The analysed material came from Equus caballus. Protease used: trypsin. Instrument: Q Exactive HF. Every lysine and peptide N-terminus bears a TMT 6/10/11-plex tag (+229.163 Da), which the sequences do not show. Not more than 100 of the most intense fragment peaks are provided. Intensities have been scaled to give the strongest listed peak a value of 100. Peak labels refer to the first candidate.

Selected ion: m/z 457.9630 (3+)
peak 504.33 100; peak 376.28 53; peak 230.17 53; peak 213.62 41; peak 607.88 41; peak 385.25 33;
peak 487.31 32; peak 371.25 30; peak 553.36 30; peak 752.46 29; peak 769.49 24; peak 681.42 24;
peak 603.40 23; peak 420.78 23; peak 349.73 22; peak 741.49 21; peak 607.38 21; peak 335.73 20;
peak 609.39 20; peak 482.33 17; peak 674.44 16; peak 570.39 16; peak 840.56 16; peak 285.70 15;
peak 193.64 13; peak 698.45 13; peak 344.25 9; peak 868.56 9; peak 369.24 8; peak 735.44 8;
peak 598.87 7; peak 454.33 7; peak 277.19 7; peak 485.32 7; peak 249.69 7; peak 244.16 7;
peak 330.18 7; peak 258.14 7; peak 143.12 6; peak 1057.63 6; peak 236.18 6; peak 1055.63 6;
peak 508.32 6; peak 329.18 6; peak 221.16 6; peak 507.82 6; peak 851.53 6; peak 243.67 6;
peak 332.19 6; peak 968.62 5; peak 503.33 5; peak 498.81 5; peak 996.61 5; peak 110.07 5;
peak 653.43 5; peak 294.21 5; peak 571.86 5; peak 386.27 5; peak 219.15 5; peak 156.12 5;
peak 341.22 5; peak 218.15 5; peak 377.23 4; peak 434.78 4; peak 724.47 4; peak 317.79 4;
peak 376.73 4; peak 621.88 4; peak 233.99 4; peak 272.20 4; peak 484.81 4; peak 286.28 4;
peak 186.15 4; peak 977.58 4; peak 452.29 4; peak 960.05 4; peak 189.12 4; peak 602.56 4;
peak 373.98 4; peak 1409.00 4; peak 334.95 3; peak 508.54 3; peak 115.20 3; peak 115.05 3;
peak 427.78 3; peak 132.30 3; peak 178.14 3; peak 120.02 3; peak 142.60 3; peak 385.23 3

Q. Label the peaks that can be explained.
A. 376.28 (y1); 504.33 (y2); 603.40 (y3); 674.44 (y4); 386.27 (b1); 193.64 (b1++); 570.39 (b3); 285.70 (b3++); 698.45 (b4); 349.73 (b4++); 769.49 (b5); 385.25 (b5++); 868.56 (b6); 434.78 (b6++); 996.61 (b7); 498.81 (b7++); 487.31 (y2-NH3); 244.16 (y2-NH3++); 482.33 (b2-NH3); 553.36 (b3-NH3); 277.19 (b3-NH3++); 681.42 (b4-NH3); 341.22 (b4-NH3++); 752.46 (b5-NH3); 376.73 (b5-NH3++); 851.53 (b6-NH3); 741.49 (a5); 840.56 (a6); 968.62 (a7); 452.29 (parent-NH3+++); 230.17 (intact tag)

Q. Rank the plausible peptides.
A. {"RIAQAVQK": "high"}

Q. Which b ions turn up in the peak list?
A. b1, b3, b4, b5, b6 and b7.